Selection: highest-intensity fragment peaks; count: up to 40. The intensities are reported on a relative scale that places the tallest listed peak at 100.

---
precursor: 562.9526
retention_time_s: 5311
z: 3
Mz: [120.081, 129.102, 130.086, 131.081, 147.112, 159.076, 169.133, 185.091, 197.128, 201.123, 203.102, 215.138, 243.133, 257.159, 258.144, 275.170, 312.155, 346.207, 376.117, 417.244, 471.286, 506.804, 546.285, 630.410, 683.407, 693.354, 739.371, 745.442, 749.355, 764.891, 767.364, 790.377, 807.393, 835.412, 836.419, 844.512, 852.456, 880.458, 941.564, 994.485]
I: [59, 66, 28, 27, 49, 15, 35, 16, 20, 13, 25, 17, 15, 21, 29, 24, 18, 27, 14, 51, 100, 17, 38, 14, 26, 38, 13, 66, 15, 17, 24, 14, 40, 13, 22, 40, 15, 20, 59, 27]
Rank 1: ASTSRYTLNFEAAQK (0.99)
Calculated mass: 1685.8373 Da
Error: -0.8 ppm
Bonds covered: 9 of 14
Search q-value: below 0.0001
Assignments: 120.081 is immonium F | 129.102 is y1-H2O | 130.086 is y1-NH3 | 131.081 is a2 | 147.112 is y1 | 159.076 is b2 | 197.128 is int TL-H2O | 215.138 is int TL | 257.159 is y2-H2O | 258.144 is y2-NH3 | 275.170 is y2 | 346.207 is y3 | 417.244 is y4 | 546.285 is y5 | 693.354 is y6 | 739.371 is a7 | 749.355 is b7-H2O | 764.891 is y13^2 | 767.364 is b7 | 790.377 is y7-NH3 | 807.393 is y7 | 994.485 is b9

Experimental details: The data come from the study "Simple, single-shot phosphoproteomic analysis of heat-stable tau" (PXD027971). Organisms in this study: Macaca mulatta and Rattus norvegicus. Sample details: material: dorsolateral prefrontal cortex; time: 15.5 years of age; age group: young; extract: heat-stable fraction, total lysate (unenriched). Enzymatic digestion was performed using trypsin. What were the spectra measured on? Q Exactive.